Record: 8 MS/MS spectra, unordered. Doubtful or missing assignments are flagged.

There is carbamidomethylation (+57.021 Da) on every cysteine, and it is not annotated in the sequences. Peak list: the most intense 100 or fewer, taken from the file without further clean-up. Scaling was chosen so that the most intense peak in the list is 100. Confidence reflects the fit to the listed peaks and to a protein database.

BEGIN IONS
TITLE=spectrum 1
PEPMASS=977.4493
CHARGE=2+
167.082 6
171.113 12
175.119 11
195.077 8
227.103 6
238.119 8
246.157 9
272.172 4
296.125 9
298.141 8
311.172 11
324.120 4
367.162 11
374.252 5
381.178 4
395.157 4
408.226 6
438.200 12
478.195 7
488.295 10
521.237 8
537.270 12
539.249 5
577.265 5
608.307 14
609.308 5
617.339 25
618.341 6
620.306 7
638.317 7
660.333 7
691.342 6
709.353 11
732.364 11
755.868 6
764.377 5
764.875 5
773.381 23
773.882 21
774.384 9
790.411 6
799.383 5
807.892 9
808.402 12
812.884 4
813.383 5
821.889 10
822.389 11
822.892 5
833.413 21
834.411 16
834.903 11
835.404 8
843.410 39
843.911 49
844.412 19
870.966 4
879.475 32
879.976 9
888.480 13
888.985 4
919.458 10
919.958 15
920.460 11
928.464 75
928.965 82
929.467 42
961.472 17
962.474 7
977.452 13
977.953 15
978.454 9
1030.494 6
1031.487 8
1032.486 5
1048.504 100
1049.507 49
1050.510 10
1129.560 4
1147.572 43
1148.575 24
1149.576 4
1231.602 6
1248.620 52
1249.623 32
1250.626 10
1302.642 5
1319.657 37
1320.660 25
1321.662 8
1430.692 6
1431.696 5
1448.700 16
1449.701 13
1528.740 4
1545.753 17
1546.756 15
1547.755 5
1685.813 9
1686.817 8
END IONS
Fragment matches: 175.119 (y1), 246.157 (y2), 374.252 (y3), 488.295 (y4), 617.339 (y5), 732.364 (y6), 833.413 (y7), 961.472 (y8), 1048.504 (y9), 1147.572 (y10), 1248.620 (y11), 1319.657 (y12), 660.333 (y12^2), 1448.700 (y13), 1545.753 (y14), 773.381 (y14^2), 171.113 (b2), 1030.494 (y9-H2O), 1031.487 (y9-NH3), 1129.560 (y10-H2O), 1231.602 (y11-NH3), 1302.642 (y12-NH3), 1430.692 (y13-H2O), 1528.740 (y14-NH3), 764.377 (y14-H2O^2), 807.892 (y15-H3PO4^2), 1685.813 (y16-H3PO4), 843.410 (y16-H3PO4^2), 311.172 (b4-H3PO4), 408.226 (b5-H3PO4), 537.270 (b6-H3PO4), 608.307 (b7-H3PO4), 709.353 (b8-H3PO4), 928.464 (precursor-H3PO4^2), 977.452 (precursor^2), 227.103 (PE internal), 298.141 (PEA internal), 609.308 (b7-H3PO4 13C), 618.341 (y5 13C), 764.875 (y14-H2O^2 13C), 773.882 (y14^2 13C), 774.384 (y14^2 13C2), 808.402 (y15-H3PO4^2 13C), 834.411 (y7 13C), 835.404 (y7 13C2), 843.911 (y16-H3PO4^2 13C), 844.412 (y16-H3PO4^2 13C2), 928.965 (precursor-H3PO4^2 13C), 929.467 (precursor-H3PO4^2 13C2), 962.474 (y8 13C), 977.953 (precursor^2 13C), 978.454 (precursor^2 13C2), 1032.486 (y9-NH3 13C), 1049.507 (y9 13C), 1050.510 (y9 13C2), 1148.575 (y10 13C), 1149.576 (y10 13C2), 1249.623 (y11 13C), 1250.626 (y11 13C2), 1320.660 (y12 13C), 1321.662 (y12 13C2), 1431.696 (y13-H2O 13C), 1449.701 (y13 13C), 1546.756 (y14 13C), 1547.755 (y14 13C2), 1686.817 (y16-H3PO4 13C)
Best hit: AVAS[+79.9663]PEATVSQTDENKAR
Confidence in the match: near certain, 99%

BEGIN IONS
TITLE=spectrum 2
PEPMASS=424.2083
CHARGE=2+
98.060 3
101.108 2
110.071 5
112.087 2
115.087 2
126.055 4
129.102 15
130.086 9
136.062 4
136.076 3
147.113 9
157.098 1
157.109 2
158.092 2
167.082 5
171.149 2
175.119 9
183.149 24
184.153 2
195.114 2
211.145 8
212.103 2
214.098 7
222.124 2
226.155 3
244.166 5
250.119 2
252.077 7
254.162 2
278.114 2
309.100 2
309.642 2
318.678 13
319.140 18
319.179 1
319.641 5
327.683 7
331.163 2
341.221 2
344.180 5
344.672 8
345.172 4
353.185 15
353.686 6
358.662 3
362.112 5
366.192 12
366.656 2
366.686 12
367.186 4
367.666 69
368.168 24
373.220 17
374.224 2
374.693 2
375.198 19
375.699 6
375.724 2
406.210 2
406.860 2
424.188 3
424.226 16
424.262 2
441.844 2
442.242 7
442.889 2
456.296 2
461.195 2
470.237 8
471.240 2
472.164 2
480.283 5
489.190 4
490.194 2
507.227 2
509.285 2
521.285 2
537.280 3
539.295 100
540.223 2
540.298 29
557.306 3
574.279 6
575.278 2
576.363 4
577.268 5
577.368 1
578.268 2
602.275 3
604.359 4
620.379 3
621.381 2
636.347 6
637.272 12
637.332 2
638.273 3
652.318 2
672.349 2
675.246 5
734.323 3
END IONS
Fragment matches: 175.119 (y1), 373.220 (y3), 540.223 (y4), 637.272 (y5), 319.140 (y5^2), 734.323 (y6), 367.666 (y6^2), 211.145 (b2), 157.109 (y1-H2O), 158.092 (y1-NH3), 254.162 (y2-H2O), 442.242 (y4-H3PO4), 539.295 (y5-H3PO4), 636.347 (y6-H3PO4), 318.678 (y6-H3PO4^2), 358.662 (y6-H2O^2), 183.149 (a2), 195.114 (PP internal), 362.112 (PPS[+79.9663] internal), 112.087 (imm R-NH3), 184.153 (a2 13C), 319.179 (y6-H3PO4^2 13C), 319.641 (y5^2 13C), 368.168 (y6^2 13C), 374.224 (y3 13C), 540.298 (y5-H3PO4 13C), 638.273 (y5 13C)
Best hit: IPPS[+79.9663]TPR
Confidence in the match: very likely, 95%

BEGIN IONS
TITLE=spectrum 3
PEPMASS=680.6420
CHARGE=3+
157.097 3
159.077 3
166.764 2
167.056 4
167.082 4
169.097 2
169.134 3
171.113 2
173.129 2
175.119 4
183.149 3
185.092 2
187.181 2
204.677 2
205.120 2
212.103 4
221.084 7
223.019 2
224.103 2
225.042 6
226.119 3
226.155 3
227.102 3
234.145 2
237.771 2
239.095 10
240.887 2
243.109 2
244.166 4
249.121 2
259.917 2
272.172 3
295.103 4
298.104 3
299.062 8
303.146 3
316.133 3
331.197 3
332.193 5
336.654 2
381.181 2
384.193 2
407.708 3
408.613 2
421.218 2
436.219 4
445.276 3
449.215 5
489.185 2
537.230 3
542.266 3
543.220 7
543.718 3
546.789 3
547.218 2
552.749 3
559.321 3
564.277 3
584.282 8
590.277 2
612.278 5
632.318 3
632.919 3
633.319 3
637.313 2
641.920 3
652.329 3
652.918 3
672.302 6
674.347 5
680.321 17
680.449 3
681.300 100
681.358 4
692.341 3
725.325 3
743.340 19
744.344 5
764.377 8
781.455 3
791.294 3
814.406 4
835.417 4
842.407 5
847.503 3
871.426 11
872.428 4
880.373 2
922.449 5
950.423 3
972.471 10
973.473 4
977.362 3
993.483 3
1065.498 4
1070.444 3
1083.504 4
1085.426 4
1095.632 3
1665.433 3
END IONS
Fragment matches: 332.193 (y3), 445.276 (y4), 559.321 (y5), 674.347 (y6), 1070.444 (y10), 185.092 (b2), 316.133 (b3), 672.302 (b6), 743.340 (b7), 842.407 (b8), 814.406 (y8-H3PO4), 407.708 (y8-H3PO4^2), 871.426 (y9-H3PO4), 436.219 (y9-H3PO4^2), 972.471 (y10-H3PO4), 764.377 (y15-H3PO4^2), 167.082 (b2-H2O), 725.325 (b7-H2O), 157.097 (a2), 744.344 (b7 13C), 872.428 (y9-H3PO4 13C), 973.473 (y10-H3PO4 13C)
Best hit: SPMVEQAVQTGS[+79.9663]ADNLNAK
Confidence in the match: near certain, 99%

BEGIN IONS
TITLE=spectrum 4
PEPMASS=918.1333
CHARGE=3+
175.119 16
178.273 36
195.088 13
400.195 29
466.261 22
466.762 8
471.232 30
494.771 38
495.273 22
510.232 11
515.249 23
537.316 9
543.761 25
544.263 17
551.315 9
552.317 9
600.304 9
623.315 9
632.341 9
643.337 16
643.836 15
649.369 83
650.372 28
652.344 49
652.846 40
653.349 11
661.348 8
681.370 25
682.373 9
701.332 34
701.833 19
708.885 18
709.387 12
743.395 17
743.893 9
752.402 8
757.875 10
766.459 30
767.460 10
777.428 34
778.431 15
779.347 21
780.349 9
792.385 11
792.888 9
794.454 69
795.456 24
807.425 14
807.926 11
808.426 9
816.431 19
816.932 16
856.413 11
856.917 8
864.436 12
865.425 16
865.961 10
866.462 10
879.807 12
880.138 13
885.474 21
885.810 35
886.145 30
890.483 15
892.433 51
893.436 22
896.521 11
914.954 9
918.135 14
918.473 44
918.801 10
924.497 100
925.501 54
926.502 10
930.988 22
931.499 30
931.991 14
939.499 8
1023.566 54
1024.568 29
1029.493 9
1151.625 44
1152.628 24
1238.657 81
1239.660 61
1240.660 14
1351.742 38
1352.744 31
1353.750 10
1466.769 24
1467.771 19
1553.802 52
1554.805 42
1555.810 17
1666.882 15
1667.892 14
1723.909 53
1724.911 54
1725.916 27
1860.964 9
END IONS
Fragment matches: 175.119 (y1), 649.369 (y5), 777.428 (y6), 924.497 (y7), 1023.566 (y8), 1151.625 (y9), 1238.657 (y10), 1351.742 (y11), 1466.769 (y12), 1553.802 (y13), 1666.882 (y14), 1723.909 (y15), 1860.964 (y16), 930.988 (y16^2), 779.347 (b7), 892.433 (b8), 1029.493 (b9), 515.249 (b9^2), 543.761 (b10^2), 600.304 (b11^2), 701.332 (b13^2), 757.875 (b14^2), 865.425 (b16^2), 914.954 (b17^2), 632.341 (y5-NH3), 400.195 (b4-H3PO4), 471.232 (b5-H3PO4), 681.370 (b7-H3PO4), 794.454 (b8-H3PO4), 466.261 (b9-H3PO4^2), 494.771 (b10-H3PO4^2), 551.315 (b11-H3PO4^2), 652.344 (b13-H3PO4^2), 708.885 (b14-H3PO4^2), 752.402 (b15-H3PO4^2), 792.385 (b15-H2O^2), 816.431 (b16-H3PO4^2), 856.413 (b16-H2O^2), 865.961 (b17-H3PO4^2), 939.499 (b18-H3PO4^2), 864.436 (a8), 885.474 (precursor-H3PO4^3), 918.135 (precursor^3), 195.088 (HG internal), 466.762 (b9-H3PO4^2 13C), 495.273 (b10-H3PO4^2 13C), 544.263 (b10^2 13C), 650.372 (y5 13C), 652.846 (b13-H3PO4^2 13C), 653.349 (b13-H3PO4^2 13C2), 682.373 (b7-H3PO4 13C), 701.833 (b13^2 13C), 709.387 (b14-H3PO4^2 13C), 778.431 (y6 13C), 780.349 (b7 13C), 792.888 (b15-H2O^2 13C), 795.456 (b8-H3PO4 13C), 816.932 (b16-H3PO4^2 13C), 856.917 (b16-H2O^2 13C), 866.462 (b17-H3PO4^2 13C), 885.810 (precursor-H3PO4^3 13C), 886.145 (precursor-H3PO4^3 13C2), 893.436 (b8 13C), 918.473 (precursor^3 13C), 918.801 (precursor^3 13C2), 925.501 (y7 13C), 926.502 (y7 13C2), 931.499 (y16^2 13C), 931.991 (y16^2 13C2), 1024.568 (y8 13C), 1152.628 (y9 13C), 1239.660 (y10 13C), 1240.660 (y10 13C2), 1352.744 (y11 13C), 1353.750 (y11 13C2), 1467.771 (y12 13C), 1554.805 (y13 13C), 1555.810 (y13 13C2), 1667.892 (y14 13C), 1724.911 (y15 13C), 1725.916 (y15 13C2)
Best hit: RSSS[+79.9663]APLIHGLSDLSQVFQPYTLR
Confidence in the match: toss-up, 45%
Alternatives: RSS[+79.9663]SAPLIHGLSDLSQVFQPYTLR - toss-up, 45%; RS[+79.9663]SSAPLIHGLSDLSQVFQPYTLR - long shot, 10%
Same sequence; the site is what is uncertain.

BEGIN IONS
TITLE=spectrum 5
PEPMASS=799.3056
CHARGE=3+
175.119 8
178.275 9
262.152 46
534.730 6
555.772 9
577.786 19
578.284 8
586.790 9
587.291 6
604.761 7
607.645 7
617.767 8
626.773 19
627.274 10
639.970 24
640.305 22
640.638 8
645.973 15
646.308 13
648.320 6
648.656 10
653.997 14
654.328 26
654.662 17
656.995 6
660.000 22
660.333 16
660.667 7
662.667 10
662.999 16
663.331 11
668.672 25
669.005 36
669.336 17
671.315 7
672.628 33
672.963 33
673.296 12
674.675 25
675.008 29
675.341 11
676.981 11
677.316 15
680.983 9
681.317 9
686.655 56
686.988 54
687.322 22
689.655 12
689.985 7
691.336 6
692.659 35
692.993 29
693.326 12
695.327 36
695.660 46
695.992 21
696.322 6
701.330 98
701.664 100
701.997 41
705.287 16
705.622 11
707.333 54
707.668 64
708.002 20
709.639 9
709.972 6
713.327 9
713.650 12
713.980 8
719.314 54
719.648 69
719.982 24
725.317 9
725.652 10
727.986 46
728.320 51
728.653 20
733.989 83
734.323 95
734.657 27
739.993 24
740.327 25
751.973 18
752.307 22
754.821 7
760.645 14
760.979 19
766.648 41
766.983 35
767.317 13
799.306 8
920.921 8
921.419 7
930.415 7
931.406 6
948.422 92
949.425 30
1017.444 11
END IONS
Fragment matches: 175.119 (y1), 262.152 (y2), 691.336 (y6), 948.422 (y8), 705.287 (y16^3), 930.415 (y8-H2O), 931.406 (y8-NH3), 1017.444 (y9-H3PO4), 766.648 (precursor-H3PO4^3), 799.306 (precursor^3), 705.622 (y16^3 13C), 766.983 (precursor-H3PO4^3 13C), 767.317 (precursor-H3PO4^3 13C2), 949.425 (y8 13C)
Best hit: TT[+79.9663]PRRS[+79.9663]RS[+79.9663]VS[+79.9663]PCSNVESR
Confidence in the match: toss-up, 40%
Alternatives: T[+79.9663]TPRRS[+79.9663]RS[+79.9663]VS[+79.9663]PCSNVESR - long shot, 30%; T[+79.9663]T[+79.9663]PRRS[+79.9663]RSVS[+79.9663]PCSNVESR - long shot, 15%; T[+79.9663]T[+79.9663]PRRSRS[+79.9663]VS[+79.9663]PCSNVESR - long shot, 10%
Same sequence; the site is what is uncertain.

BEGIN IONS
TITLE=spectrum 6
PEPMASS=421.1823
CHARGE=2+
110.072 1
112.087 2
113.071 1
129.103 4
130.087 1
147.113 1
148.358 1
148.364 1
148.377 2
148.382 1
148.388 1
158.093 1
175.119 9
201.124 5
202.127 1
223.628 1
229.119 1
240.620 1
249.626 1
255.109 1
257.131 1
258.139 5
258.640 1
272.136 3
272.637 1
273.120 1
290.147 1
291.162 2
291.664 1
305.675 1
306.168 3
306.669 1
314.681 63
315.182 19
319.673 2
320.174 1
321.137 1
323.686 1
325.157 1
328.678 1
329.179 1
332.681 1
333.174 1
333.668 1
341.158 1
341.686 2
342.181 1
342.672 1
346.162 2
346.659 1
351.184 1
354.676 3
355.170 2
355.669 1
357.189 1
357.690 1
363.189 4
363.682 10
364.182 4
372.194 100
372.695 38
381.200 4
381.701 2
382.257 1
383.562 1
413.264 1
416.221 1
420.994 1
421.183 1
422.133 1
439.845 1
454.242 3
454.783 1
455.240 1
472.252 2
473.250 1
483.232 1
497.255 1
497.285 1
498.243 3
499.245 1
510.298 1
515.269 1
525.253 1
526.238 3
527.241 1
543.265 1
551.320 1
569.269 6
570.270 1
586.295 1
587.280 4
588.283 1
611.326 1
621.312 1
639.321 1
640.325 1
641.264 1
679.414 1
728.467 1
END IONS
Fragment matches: none made
Best hit: no confident match

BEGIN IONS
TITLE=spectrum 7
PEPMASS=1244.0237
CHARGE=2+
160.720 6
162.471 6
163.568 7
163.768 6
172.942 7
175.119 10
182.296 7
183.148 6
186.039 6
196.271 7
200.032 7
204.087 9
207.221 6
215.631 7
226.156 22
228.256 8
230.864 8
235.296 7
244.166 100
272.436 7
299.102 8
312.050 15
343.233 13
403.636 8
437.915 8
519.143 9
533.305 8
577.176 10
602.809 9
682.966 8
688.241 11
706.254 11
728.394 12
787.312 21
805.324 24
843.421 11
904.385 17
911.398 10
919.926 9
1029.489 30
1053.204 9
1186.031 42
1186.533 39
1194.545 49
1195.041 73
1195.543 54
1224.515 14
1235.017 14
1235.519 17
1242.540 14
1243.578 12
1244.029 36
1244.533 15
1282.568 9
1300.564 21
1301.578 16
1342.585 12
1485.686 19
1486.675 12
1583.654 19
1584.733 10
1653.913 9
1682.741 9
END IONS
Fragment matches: none made
Best hit: no peptide assigned

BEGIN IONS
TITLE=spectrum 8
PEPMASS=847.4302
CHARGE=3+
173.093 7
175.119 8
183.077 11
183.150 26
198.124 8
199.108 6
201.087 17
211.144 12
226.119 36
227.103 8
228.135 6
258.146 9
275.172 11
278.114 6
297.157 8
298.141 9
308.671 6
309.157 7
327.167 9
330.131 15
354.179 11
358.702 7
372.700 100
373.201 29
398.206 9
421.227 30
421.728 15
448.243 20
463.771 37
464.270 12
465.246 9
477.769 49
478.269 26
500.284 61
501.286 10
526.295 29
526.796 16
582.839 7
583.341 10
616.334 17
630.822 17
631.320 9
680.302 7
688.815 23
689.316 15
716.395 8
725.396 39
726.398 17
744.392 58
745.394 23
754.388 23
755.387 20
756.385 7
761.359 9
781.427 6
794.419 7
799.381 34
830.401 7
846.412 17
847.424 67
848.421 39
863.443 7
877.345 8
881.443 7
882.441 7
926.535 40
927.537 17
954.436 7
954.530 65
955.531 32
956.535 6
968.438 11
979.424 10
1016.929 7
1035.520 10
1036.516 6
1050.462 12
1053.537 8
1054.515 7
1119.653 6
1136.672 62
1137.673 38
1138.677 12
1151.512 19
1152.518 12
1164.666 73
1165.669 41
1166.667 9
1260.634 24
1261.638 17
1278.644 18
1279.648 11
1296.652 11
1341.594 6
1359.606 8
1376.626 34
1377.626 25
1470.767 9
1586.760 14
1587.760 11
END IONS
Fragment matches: 275.172 (y2), 500.284 (y4), 725.396 (y6), 979.424 (y8), 1050.462 (y9), 1151.512 (y10), 1376.626 (y12), 688.815 (y12^2), 1586.760 (y14), 448.243 (b4), 616.334 (b6), 308.671 (b6^2), 744.392 (b7), 372.700 (b7^2), 421.227 (b8^2), 954.530 (b9), 477.769 (b9^2), 526.295 (b10^2), 1164.666 (b11), 582.839 (b11^2), 258.146 (y2-NH3), 794.419 (y7-H3PO4), 881.443 (y8-H3PO4), 1053.537 (y10-H3PO4), 1278.644 (y12-H3PO4), 1359.606 (y12-NH3), 680.302 (y12-NH3^2), 716.395 (a7), 926.535 (a9), 1136.672 (a11), 847.424 (precursor^3), 173.093 (TA internal), 183.150 (PL-CO internal), 198.124 (QP-CO internal), 211.144 (PL internal), 226.119 (QP internal), 297.157 (PAQ internal), 309.157 (PQT-H2O internal), 327.167 (PQT internal), 354.179 (QPQ internal), 398.206 (PQTA internal), 373.201 (b7^2 13C), 421.728 (b8^2 13C), 478.269 (b9^2 13C), 501.286 (y4 13C), 526.796 (b10^2 13C), 583.341 (b11^2 13C), 689.316 (y12^2 13C), 726.398 (y6 13C), 745.394 (b7 13C), 882.441 (y8-H3PO4 13C), 927.537 (a9 13C), 955.531 (b9 13C), 956.535 (b9 13C2), 1137.673 (a11 13C), 1138.677 (a11 13C2), 1152.518 (y10 13C), 1165.669 (b11 13C), 1166.667 (b11 13C2), 1279.648 (y12-H3PO4 13C), 1377.626 (y12 13C), 1587.760 (y14 13C)
Best hit: RPGHPAQPLPLPQTASS[+79.9663]PQPQQK
Confidence in the match: very likely, 90%
Alternatives: RPGHPAQPLPLPQTAS[+79.9663]SPQPQQK - long shot, 10%
Same sequence; the site is what is uncertain.

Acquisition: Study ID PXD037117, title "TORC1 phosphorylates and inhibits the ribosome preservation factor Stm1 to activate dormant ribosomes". The study covers Saccharomyces cerevisiae and Homo sapiens. Instrument used: Orbitrap Fusion Lumos.